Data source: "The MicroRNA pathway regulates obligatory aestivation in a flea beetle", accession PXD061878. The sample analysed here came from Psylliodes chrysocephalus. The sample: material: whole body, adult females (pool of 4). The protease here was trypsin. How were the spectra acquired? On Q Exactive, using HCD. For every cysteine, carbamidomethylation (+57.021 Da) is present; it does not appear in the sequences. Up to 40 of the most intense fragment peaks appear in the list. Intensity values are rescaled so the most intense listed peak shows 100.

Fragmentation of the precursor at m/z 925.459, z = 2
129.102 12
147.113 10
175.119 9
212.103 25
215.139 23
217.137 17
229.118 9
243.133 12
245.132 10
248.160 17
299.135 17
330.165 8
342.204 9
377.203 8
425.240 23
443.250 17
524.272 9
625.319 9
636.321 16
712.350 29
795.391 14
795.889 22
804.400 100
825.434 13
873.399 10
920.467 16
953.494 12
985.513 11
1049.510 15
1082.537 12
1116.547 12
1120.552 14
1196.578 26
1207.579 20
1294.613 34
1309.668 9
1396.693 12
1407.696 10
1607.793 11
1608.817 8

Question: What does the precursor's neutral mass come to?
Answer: Mass (neutral) 1848.903 Da, computed as (m/z − 1.00728) × 2.

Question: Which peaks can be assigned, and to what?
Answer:
147.113 → y_1 +K
248.160 → y_2 +T
377.203 → y_3 +E
524.272 → y_4 +F
625.319 → y_5 +T
712.350 → y_6 +S
825.434 → y_7 +I
953.494 → y_8 +Q
1082.537 → y_9 +E
1196.578 → y_10 +N
1309.668 → y_11 +L
1396.693 → y_12 +S
1607.793 → y_14 +PN
804.400 → y_14++
243.133 → b_2 +LE
129.102 → y_1-H2O
795.391 → y_14-H2O++
795.889 → y_14-NH3++
215.139 → a_2
212.103 → internal PN
299.135 → internal PNS

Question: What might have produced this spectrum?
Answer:
  LEPNSLNEQISTFETK, probability 99%

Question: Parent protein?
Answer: SH3 domain-binding glutamic acid-rich protein (PSYICH_LOCUS3795, A0A9P0CPU9), residues 103 to 118.

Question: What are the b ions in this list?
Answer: b2.

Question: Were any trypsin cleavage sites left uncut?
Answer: Missed cleavages: none.

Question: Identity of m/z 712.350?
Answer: Peak m/z 712.350 -> y_6: the last 6 residues (STFETK), charge 1+.